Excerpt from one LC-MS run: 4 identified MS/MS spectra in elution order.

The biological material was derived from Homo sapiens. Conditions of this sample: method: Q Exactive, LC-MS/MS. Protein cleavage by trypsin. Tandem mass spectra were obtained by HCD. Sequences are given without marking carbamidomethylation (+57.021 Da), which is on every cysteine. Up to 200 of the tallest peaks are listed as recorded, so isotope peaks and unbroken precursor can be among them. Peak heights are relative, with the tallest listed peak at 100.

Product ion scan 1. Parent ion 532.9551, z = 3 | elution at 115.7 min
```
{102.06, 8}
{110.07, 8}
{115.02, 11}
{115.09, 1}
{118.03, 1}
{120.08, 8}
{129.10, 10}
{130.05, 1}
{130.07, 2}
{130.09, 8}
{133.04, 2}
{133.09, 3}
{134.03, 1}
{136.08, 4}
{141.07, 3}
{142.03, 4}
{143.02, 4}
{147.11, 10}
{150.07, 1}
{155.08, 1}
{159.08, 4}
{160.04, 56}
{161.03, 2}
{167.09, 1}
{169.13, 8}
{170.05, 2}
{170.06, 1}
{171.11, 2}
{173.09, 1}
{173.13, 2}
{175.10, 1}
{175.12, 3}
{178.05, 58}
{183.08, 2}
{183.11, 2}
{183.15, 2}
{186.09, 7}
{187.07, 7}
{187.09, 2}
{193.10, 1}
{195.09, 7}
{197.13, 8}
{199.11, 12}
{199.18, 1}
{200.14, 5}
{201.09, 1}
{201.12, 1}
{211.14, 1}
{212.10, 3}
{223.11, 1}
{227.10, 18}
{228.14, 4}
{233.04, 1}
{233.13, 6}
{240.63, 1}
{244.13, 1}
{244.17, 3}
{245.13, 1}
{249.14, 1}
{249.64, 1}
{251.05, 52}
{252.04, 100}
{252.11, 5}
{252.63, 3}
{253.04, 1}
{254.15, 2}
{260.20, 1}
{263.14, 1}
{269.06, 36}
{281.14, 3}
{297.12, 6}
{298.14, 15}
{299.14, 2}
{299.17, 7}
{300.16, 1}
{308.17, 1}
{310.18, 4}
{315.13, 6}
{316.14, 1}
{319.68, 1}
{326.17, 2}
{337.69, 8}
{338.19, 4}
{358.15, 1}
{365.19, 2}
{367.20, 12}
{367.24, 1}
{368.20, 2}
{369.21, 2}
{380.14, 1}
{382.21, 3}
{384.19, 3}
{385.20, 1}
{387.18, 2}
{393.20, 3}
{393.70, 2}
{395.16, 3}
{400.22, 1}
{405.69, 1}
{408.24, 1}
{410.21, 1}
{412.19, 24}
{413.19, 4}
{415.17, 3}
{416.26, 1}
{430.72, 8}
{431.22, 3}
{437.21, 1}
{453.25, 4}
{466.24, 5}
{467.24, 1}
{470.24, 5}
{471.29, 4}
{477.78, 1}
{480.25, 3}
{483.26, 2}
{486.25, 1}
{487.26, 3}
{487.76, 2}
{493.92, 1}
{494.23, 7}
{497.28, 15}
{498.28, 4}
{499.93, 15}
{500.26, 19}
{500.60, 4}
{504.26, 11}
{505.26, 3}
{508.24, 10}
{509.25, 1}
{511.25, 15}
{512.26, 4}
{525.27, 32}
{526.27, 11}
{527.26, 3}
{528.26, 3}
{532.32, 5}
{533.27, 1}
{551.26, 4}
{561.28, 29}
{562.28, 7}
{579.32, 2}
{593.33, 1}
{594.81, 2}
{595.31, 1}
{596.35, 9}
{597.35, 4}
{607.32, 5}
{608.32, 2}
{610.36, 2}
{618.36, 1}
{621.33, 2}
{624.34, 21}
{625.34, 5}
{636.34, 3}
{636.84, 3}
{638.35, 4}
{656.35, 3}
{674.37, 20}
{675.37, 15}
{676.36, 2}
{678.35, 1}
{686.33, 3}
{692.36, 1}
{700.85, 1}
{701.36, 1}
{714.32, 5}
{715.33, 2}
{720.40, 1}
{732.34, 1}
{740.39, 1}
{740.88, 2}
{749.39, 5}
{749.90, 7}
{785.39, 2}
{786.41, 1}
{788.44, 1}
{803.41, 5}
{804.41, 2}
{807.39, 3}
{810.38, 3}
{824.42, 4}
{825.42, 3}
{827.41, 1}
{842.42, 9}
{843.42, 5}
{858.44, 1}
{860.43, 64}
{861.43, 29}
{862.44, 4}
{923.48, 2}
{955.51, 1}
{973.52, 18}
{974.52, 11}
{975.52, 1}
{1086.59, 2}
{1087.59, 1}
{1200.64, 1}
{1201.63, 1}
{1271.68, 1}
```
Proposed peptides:
1. VPEANILGQ[Deamidated]IGHGYK 99%
PTMs: deamidation on Q9 | Molecular formula: C72H113N19O22 | Share of listed intensity explained: 48% | Cleavages seen: 14 of 14 | Precursor neutral mass: 1595.843 Da | Order not shown by the fragments: none
Identified fragments: y1+ 147.11, y2+ 310.18, y3+ 367.20, y4+ 504.26, y4++ 252.63, y5+ 561.28, y5++ 281.14, y6+ 674.37, y6++ 337.69, y7+ 803.41, y8+ 860.43, y8++ 430.72, y9+ 973.52, y9++ 487.26, y10+ 1086.59, y11+ 1200.64, y12+ 1271.68, y12++ 636.34, y14++ 749.39, y14+++ 499.93, b2+ 197.13, b3+ 326.17, b5+ 511.25, b6+ 624.34, y1-H2O+ 129.10, y1-NH3+ 130.09, y4-H2O+ 486.25, y13-NH3++ 692.36, y14-H2O++ 740.39, y14-NH3++ 740.88, b6-NH3+ 607.32, b7-NH3+ 720.40, a2+ 169.13, a5+ 483.26, a6+ 596.35, internal-GHG 252.11, internal-EAN-H2O 297.12, internal-PEA 298.14, internal-ANI 299.17, internal-LGQ[Deamidated] 300.16, internal-IGH 308.17, internal-EAN 315.13, internal-HGY 358.15, internal-PEAN 412.19, internal-GHGY 415.17, internal-PEANI 525.27, internal-PEANIL 638.35, immonium E 102.06, immonium H 110.07, immonium Y 136.08, internal-PEA isotope 299.14, internal-EAN isotope 316.14, y6++ isotope 338.19, y3+ isotope 368.20, internal-PEAN isotope 413.19, y8++ isotope 431.22, y9++ isotope 487.76, y14+++ isotope 500.26, y14+++ 2nd isotope 500.60, y4+ isotope 505.26, b5+ isotope 512.26, y5+ isotope 562.28, a6+ isotope 597.35, b6-NH3+ isotope 608.32, b6+ isotope 625.34, y12++ isotope 636.84, y6+ isotope 675.37, y14++ isotope 749.90, y7+ isotope 804.41, y8+ isotope 861.43, y8+ 2nd isotope 862.44, y9+ isotope 974.52, y9+ 2nd isotope 975.52, y10+ isotope 1087.59, y11+ isotope 1201.63

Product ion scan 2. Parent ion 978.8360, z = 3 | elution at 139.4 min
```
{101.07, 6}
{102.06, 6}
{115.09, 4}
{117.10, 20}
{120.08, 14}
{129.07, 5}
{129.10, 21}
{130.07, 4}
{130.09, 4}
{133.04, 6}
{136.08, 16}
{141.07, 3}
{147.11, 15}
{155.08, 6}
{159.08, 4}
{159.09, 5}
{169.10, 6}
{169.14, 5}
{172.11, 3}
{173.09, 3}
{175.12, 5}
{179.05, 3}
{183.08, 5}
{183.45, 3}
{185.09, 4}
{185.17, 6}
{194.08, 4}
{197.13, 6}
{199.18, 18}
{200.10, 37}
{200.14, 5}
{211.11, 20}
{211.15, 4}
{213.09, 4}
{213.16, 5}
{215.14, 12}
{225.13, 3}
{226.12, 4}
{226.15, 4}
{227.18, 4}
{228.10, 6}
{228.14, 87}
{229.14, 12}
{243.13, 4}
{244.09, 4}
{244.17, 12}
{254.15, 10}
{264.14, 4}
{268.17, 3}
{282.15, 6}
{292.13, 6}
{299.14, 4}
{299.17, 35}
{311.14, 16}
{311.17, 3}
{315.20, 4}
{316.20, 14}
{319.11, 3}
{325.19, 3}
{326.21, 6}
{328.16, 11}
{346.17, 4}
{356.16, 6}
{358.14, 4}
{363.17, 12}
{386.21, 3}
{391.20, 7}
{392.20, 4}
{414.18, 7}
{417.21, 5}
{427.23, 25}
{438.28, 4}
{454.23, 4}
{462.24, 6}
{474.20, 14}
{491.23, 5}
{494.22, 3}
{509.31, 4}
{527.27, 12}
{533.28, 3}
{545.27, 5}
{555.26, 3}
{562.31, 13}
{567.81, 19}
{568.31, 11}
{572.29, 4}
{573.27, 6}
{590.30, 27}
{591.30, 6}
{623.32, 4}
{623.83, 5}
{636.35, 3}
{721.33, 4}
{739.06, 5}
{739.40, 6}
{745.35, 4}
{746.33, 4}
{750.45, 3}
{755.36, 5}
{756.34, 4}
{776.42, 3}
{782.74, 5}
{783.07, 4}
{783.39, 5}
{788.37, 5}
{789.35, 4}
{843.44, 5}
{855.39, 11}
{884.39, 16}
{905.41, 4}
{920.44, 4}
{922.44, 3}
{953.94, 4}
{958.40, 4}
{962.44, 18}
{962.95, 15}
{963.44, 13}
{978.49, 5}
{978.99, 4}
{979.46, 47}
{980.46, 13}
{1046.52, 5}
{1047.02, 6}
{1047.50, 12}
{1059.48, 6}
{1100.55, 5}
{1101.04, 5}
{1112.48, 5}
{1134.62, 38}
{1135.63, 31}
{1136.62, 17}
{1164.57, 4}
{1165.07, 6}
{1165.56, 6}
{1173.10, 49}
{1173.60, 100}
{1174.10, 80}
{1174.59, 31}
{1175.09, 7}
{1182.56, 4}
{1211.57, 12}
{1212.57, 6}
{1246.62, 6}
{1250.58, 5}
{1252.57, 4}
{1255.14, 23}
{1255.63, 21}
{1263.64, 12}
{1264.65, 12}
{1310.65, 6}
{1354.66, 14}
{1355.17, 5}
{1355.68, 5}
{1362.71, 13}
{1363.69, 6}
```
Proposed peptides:
1. VQAQYPGVCINNEVVEPSAEQIAKYK 90%
PTMs: only the fixed ones | Molecular formula: C129H204N34O42S | Share of listed intensity explained: 51% | Cleavages seen: 12 of 25 | Precursor neutral mass: 2933.486 Da | Order not shown by the fragments: V1-Q2, P6-V8, C9-V14, P17-E20, Q21-I22, K24-Y25
Identified fragments: y1+ 147.11, y3+ 438.28, y4+ 509.31, y6+ 750.45, y10+ 1134.62, y10++ 567.81, y11+ 1263.64, y12+ 1362.71, y18++ 1046.52, y21++ 1173.10, b2+ 228.14, b3+ 299.17, b4+ 427.23, b5+ 590.30, b8+ 843.44, y1-H2O+ 129.10, y1-NH3+ 130.09, y11-NH3+ 1246.62, y11-H2O++ 623.32, y21-NH3++ 1164.57, b2-NH3+ 211.11, b3-NH3+ 282.15, b5-H2O+ 572.29, b5-NH3+ 573.27, a2+ 200.14, internal-PGV 254.15, internal-QAQ 328.16, internal-NNE 358.14, internal-AQY 363.17, internal-PGVC 414.18, internal-YPGV 417.21, internal-QAQY 491.23, internal-PGVCI 527.27, immonium Q 101.07, immonium E 102.06, immonium C(cam) 133.04, immonium Y 136.08, b2+ isotope 229.14, y10++ isotope 568.31, y18++ isotope 1047.02, y10+ isotope 1135.63, y21-NH3++ isotope 1165.07, y21-NH3++ 2nd isotope 1165.56, y21++ isotope 1173.60, y21++ 2nd isotope 1174.10, y21++ 3rd isotope 1174.59, y11+ isotope 1264.65

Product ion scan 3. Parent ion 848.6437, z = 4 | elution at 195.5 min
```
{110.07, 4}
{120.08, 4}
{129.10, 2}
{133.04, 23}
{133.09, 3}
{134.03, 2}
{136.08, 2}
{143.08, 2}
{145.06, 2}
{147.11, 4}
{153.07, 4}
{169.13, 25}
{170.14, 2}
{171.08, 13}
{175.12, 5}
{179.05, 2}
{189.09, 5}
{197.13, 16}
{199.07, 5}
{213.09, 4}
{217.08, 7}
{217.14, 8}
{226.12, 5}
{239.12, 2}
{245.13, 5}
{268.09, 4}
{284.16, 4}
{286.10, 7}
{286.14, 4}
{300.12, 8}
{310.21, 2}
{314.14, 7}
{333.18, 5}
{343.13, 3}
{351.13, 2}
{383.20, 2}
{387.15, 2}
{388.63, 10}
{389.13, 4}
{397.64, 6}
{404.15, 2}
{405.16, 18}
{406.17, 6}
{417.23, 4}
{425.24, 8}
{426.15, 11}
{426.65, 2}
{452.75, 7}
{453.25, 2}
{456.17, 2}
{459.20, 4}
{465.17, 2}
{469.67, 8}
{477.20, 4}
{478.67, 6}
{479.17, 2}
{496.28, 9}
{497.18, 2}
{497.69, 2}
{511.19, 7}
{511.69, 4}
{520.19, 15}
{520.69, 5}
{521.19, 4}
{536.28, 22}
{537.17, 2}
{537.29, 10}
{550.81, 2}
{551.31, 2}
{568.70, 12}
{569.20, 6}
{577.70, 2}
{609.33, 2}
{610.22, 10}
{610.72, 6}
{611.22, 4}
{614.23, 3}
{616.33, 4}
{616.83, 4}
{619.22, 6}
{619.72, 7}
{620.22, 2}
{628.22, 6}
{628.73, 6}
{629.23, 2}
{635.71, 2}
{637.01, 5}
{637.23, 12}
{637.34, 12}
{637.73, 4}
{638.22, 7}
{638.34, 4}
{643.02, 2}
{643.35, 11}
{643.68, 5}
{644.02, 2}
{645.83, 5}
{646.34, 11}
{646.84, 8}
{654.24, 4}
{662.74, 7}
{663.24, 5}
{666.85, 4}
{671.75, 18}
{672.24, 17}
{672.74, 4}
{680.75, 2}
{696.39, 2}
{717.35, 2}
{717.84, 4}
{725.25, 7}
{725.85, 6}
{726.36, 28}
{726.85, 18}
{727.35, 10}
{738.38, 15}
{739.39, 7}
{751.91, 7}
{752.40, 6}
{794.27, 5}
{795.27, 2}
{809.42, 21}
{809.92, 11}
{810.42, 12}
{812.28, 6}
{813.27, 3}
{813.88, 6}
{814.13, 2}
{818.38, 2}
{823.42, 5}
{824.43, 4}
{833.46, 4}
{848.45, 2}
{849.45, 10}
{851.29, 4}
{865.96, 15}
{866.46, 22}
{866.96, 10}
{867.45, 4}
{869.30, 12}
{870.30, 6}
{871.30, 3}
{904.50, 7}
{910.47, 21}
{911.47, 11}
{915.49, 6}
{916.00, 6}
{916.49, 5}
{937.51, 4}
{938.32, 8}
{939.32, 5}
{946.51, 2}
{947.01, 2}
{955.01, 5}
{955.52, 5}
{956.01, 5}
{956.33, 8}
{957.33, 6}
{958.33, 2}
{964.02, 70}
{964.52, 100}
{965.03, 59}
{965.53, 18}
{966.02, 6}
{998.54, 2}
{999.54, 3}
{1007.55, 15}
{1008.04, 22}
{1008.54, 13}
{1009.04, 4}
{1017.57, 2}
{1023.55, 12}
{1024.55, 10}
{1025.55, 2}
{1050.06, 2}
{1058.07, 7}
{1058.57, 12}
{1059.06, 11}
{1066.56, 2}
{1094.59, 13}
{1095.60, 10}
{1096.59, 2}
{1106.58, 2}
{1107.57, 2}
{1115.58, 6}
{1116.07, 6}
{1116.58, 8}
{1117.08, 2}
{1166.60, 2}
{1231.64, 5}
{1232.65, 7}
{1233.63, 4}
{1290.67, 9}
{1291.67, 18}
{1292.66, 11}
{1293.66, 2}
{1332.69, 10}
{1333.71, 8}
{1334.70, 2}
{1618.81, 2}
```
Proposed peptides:
1. [Acetyl]-M[Oxidation]ETYCSSGSTDTSPVIDAVTHALTATTPYTR 99%
PTMs: acetylation on the N-terminus and oxidation on M1 | Molecular formula: C142H223N37O55S2 | Share of listed intensity explained: 48% | Cleavages seen: 17 of 30 | Precursor neutral mass: 3390.546 Da | Order not shown by the fragments: M1-T10, I16-D17, A18-V19, P28-T30
Identified fragments: y1+ 175.12, y4+ 536.28, y5+ 637.34, y6+ 738.38, y7+ 809.42, y8+ 910.47, y9+ 1023.55, y10+ 1094.59, y11+ 1231.64, y11++ 616.33, y12+ 1332.69, y12++ 666.85, y14++ 751.91, y16++ 865.96, y17++ 915.49, y18++ 964.02, y18+++ 643.02, y19++ 1007.55, y20++ 1058.07, y21++ 1115.58, y18-H2O++ 955.01, y19-H2O++ 998.54, y21-H2O++ 1106.58, b8-H2O+ 956.33, internal-SPV 284.16, internal-TSP 286.14, internal-PVI 310.21, internal-STDT 405.16, internal-PVID 425.24, internal-PVIDA 496.28, immonium H 110.07, immonium C(cam) 133.04, immonium Y 136.08, internal-STDT isotope 406.17, y4+ isotope 537.29, y11++ isotope 616.83, y5+ isotope 638.34, y6+ isotope 739.39, y14++ isotope 752.40, y7+ isotope 810.42, y16++ isotope 866.46, y16++ 2nd isotope 866.96, y8+ isotope 911.47, b8-H2O+ isotope 957.33, y18++ isotope 964.52, y18++ 2nd isotope 965.03, y18++ 3rd isotope 965.53, y19++ isotope 1008.04, y19++ 2nd isotope 1008.54, y19++ 3rd isotope 1009.04, y9+ isotope 1024.55, y20++ isotope 1058.57, y20++ 2nd isotope 1059.06, y10+ isotope 1095.60, y12+ isotope 1333.71, y12+ 2nd isotope 1334.70

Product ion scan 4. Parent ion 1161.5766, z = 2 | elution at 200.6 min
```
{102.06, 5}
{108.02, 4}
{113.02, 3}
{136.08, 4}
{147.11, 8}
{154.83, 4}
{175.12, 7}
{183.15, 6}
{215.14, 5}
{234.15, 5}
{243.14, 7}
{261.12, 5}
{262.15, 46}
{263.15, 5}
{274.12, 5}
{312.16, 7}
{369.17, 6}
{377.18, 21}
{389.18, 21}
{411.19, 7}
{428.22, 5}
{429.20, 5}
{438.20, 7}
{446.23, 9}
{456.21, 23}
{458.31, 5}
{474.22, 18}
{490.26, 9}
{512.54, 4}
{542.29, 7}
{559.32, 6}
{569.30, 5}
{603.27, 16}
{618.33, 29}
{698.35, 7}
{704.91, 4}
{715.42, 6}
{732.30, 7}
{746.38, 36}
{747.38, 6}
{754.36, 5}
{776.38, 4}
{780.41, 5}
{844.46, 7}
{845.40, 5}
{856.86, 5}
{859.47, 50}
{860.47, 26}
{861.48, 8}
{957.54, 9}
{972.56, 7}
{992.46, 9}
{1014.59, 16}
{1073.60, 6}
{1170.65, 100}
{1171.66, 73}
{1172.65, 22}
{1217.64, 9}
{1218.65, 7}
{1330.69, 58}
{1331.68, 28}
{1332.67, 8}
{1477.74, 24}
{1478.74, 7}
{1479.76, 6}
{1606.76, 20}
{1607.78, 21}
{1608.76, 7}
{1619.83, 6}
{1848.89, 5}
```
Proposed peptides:
1. IGSSELQ[Deamidated]EFCPTILQQLDSR 99%
PTMs: deamidation on Q7 | Molecular formula: C99H160N26O36S | Share of listed intensity explained: 71% | Cleavages seen: 14 of 19 | Precursor neutral mass: 2321.139 Da | Order not shown by the fragments: I1-E5, L6-Q7
Identified fragments: y1+ 175.12, y2+ 262.15, y3+ 377.18, y4+ 490.26, y5+ 618.33, y6+ 746.38, y7+ 859.47, y8+ 972.56, y9+ 1073.60, y10+ 1170.65, y11+ 1330.69, y12+ 1477.74, y13+ 1606.76, y15+ 1848.89, b5+ 474.22, b8+ 845.40, b9+ 992.46, b5-H2O+ 456.21, b6-H2O+ 569.30, b7-H2O+ 698.35, a5+ 446.23, internal-TI 215.14, internal-EL 243.14, immonium E 102.06, y2+ isotope 263.15, y6+ isotope 747.38, y7+ isotope 860.47, y7+ 2nd isotope 861.48, y10+ isotope 1171.66, y11+ isotope 1331.68, y11+ 2nd isotope 1332.67, y12+ isotope 1478.74, y12+ 2nd isotope 1479.76